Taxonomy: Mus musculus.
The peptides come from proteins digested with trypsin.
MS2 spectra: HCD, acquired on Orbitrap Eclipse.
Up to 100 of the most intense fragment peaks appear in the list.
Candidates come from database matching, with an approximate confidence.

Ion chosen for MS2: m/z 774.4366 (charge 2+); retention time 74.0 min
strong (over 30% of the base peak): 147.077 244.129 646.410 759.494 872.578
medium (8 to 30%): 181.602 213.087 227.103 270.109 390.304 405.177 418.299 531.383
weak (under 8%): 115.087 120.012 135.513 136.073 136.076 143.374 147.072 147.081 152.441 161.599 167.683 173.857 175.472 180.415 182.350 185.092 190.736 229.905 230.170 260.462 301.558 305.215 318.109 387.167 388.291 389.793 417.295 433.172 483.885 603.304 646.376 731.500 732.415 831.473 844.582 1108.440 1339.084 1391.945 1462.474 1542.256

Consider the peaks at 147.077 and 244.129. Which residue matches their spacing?
Measured gap 97.052 versus residue mass 97.053: a match to proline (P).

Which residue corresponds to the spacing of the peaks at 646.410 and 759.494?
The gap is 113.084, which matches leucine or isoleucine (L/I), residue mass 113.084.

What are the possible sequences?
[TMTpro]-IIDLIPDGYPQ
Est. probability: 0.99

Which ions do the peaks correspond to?
136.076 → imm Y
147.077 → y1
185.092 → internal-PD-CO
213.087 → internal-PD
227.103 → y2-NH3
244.129 → y2
270.109 → internal-PDG
305.215 → whole tag
390.304 → a1
418.299 → b1
433.172 → internal-PDGY
531.383 → b2
646.410 → b3
731.500 → a4
759.494 → b4
844.582 → a5
872.578 → b5

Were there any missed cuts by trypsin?
None present.

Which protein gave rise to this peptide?
Sodium/potassium-transporting ATPase subunit beta-3 (Atp1b3, P97370), residues 178 to 188.

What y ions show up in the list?
y1 and y2.